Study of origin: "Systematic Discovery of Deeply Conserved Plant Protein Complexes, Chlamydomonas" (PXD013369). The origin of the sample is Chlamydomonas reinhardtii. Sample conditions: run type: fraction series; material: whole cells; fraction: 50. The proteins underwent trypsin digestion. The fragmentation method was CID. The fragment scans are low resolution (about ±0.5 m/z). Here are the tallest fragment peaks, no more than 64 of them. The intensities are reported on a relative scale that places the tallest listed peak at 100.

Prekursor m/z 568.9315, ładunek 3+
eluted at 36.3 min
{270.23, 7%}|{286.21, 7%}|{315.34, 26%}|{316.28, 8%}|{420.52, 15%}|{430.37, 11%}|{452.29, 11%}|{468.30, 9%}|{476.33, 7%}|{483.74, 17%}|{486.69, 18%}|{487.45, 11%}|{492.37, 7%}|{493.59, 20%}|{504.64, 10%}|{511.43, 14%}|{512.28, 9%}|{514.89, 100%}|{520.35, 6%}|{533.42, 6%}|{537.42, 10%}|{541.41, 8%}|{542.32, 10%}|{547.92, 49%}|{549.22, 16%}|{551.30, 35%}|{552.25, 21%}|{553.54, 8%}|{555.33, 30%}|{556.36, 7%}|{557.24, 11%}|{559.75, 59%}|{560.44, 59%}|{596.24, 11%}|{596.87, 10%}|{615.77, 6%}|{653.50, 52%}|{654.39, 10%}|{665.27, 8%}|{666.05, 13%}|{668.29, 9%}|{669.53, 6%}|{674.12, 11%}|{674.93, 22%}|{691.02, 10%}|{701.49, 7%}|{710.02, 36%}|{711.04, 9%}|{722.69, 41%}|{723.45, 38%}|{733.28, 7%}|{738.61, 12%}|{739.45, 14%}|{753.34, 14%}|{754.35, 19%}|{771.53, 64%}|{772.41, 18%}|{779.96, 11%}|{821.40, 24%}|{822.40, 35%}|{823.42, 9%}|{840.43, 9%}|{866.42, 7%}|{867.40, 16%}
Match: YPDVEEIHM(ox)AEIDK [very strong, 99%]
PTMs: oxidation on M9
Elemental formula: C74H113N17O27S
Theoretical neutral mass: 1703.7713 Da
Matched intensity: 26%
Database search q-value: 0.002
Source protein: spermidine synthase (CHLRE_12g558450v5, A8JGX0)
Protein positions: 113-126
Taxon: Chlamydomonas reinhardtii
Annotation:
y7²⁺: 430.37
y8²⁺: 486.69
y9²⁺: 551.30
y10²⁺: 615.77
y11²⁺: 665.27
y13²⁺: 771.53
y13³⁺: 514.89
b6: 733.28
b8²⁺: 492.37
b13²⁺: 779.96
y12²⁺ or b12²⁺: 722.69